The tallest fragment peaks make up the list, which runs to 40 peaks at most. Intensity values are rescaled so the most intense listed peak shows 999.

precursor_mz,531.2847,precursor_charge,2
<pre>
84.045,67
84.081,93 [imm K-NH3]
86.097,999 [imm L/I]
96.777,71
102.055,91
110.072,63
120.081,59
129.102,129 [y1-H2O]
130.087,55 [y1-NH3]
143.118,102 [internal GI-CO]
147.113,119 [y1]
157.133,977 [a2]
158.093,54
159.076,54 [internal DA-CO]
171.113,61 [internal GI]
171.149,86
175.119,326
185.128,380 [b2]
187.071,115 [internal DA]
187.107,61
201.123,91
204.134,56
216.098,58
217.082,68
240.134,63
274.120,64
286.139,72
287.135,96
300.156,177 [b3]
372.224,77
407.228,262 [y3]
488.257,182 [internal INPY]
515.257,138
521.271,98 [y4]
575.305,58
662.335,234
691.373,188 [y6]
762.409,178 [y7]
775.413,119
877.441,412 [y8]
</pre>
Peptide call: ALDAGINPYK
Match probability: 0.99
PTMs: none | Elemental formula: C48H76N12O15 | Precursor mass error: -0.4 ppm | Explained intensity: 69% | Order not fixed by the main ion series: A1-L2, G5-I6, P8-Y9

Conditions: Proteins were cut into peptides with trypsin. Acquisition: HCD on Q Exactive.